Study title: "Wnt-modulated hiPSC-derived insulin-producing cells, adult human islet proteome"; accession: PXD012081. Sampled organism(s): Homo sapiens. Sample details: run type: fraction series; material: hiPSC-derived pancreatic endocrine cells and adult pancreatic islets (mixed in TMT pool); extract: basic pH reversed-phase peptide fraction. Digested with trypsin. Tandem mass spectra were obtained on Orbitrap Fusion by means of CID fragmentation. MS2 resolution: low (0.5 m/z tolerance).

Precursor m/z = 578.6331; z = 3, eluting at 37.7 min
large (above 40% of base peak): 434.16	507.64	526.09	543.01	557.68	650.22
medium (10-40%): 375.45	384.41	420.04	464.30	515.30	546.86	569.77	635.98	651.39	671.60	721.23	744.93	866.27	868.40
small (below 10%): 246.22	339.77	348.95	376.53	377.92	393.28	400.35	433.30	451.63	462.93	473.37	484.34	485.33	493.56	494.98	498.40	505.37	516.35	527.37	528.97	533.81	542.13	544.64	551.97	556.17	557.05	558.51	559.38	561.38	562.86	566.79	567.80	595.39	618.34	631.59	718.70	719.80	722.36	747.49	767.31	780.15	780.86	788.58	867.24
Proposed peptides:
  (tmt)-HEVTAVFAADAM(ox)AR (99%)
Formula: C72[13C]4H121N20[15N]O23S
Precursor mass error: +0.3 ppm
Measured neutral mass: 1732.877 Da
Order taken from the database: H1-V3, T4-A5, A9-D10, A13-R14
Peak assignments: 246.22 -> y2, 384.41 -> b5²⁺, 464.30 -> y4, 484.34 -> y9²⁺, 507.64 -> b7²⁺, 543.01 -> b8²⁺, 595.39 -> b3, 635.98 -> b10²⁺, 650.22 -> y6, 651.39 -> y6+i, 671.60 -> b11²⁺, 721.23 -> y7, 722.36 -> y7+i, 744.93 -> b12²⁺, 767.31 -> b5, 866.27 -> b6, 867.24 -> b6+i, 868.40 -> y8